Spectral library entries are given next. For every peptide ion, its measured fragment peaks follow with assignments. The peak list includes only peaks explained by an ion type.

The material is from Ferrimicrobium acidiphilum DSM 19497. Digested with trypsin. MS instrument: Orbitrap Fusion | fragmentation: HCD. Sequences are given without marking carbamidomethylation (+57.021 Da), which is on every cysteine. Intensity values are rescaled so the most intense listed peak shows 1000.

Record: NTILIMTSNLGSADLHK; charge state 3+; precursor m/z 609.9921
147.1127 | 44 [y1]
188.1031 | 248 [a2]
198.0876 | 143 [b2-H2O]
199.1807 | 206 [IL-CO internal]
216.0981 | 369 [b2]
217.1374 | 73 [IM-CO internal]
227.1758 | 250 [IL internal]
245.1318 | 37 [IM internal]
284.1700 | 103 [y2]
301.1878 | 54 [a3]
311.1722 | 245 [b3-H2O]
329.1826 | 275 [b3]
340.2599 | 64 [ILI internal]
364.1906 | 35 [y7(2+)]
397.2553 | 87 [y3]
420.7327 | 40 [y8(2+)]
424.2568 | 46 [b4-H2O]
425.2424 | 45 [b4-NH3]
442.2670 | 158 [b4]
477.7553 | 34 [y9(2+)]
512.2817 | 70 [y4]
521.2706 | 69 [y10(2+)]
537.3406 | 56 [b5-H2O]
555.3500 | 57 [b5]
563.2812 | 40 [y11-NH3(2+)]
571.7957 | 170 [y11(2+)]
583.3207 | 99 [y5]
603.9896 | 37 [parent-H2O(3+)]
604.3235 | 48 [parent-NH3(3+)]
628.3080 | 71 [y12-H2O(2+)]
628.8056 | 102 [y12-NH3(2+)]
637.3155 | 400 [y12(2+)]
668.3810 | 48 [b6-H2O]
670.3544 | 191 [y6]
684.8524 | 61 [y13-H2O(2+)]
685.3510 | 94 [y13-H2O(2+) iso1]
693.8578 | 352 [y13(2+)]
709.3651 | 77 [y7-H2O]
727.3746 | 1000 [y7]
741.3955 | 56 [y14-H2O(2+)]
741.8918 | 87 [y14-NH3(2+)]
750.4000 | 430 [y14(2+)]
806.9415 | 207 [y15(2+)]
840.4576 | 240 [y8]
954.5004 | 201 [y9]
970.5032 | 46 [b9-H2O]
971.4932 | 36 [b9-NH3]
1024.5082 | 58 [y10-NH3]
1041.5328 | 310 [y10]
1124.5682 | 39 [y11-H2O]
1125.5601 | 76 [y11-NH3]
1142.5801 | 447 [y11]
1256.5959 | 64 [y12-NH3]
1273.6205 | 345 [y12]
1386.7008 | 69 [y13]
ID confidence: near certain

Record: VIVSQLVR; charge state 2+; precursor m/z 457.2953
101.0709 | 10 [immonium Q]
175.1193 | 52 [y1]
185.1648 | 555 [a2]
213.1597 | 229 [b2]
274.1866 | 14 [y2]
329.1819 | 17 [SQL internal]
387.2708 | 26 [y3]
428.2528 | 28 [IVSQ internal]
515.3275 | 47 [y4]
602.3625 | 420 [y5]
701.4300 | 1000 [y6]
814.5140 | 101 [y7]
ID confidence: near certain